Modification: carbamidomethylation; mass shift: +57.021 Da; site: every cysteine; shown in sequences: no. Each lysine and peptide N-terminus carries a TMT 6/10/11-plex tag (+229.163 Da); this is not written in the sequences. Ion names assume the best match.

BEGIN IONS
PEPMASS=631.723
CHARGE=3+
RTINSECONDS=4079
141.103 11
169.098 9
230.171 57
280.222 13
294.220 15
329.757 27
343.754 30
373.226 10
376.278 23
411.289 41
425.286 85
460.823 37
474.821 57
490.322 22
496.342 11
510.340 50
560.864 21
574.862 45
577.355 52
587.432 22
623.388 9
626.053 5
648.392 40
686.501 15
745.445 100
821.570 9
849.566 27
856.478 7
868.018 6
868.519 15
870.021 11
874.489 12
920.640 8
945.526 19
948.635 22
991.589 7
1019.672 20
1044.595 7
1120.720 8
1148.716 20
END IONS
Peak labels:
y1 +K	376.28
y2 +N	490.32
y3 +S	577.36
y4 +A	648.39
y5 +P	745.45
y5^2	373.23
y6 +E	874.49
y7 +A	945.53
y8 +V	1044.60
b1 +K	587.43
b1^2	294.22
b2 +V	686.50
b2^2	343.75
b3 +Y	849.57
b3^2	425.29
b4 +V	948.64
b4^2	474.82
b5 +A	1019.67
b5^2	510.34
b6 +E	1148.72
b6^2	574.86
b7^2 +P	623.39
y6-18	856.48
a3	821.57
a4	920.64
a6	1120.72
prec-17^3	626.05
internal-PA-28	141.10
internal-PA	169.10
cleaved tag	230.17
Plausible peptides:
* KVYVAEPASNK: 0.99
Modifications: only the fixed ones
Chemical formula: C78[13C]12H148N17[15N]3O23
Calculated mass: 1892.1340 Da
Intensity explained: 81%
Bond coverage: 10 of 10
Protein match: 4Fe-4S ferredoxin iron-sulfur binding domain protein (Dhaf_3360, B8G2M8)
Protein's organism: Desulfitobacterium hafniense

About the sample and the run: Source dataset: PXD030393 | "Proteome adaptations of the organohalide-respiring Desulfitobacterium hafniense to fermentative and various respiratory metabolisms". The specimen is from Desulfitobacterium hafniense DCB-2. The protease used was trypsin. Peptides were fragmented with HCD and the spectra were recorded on Orbitrap Fusion Lumos.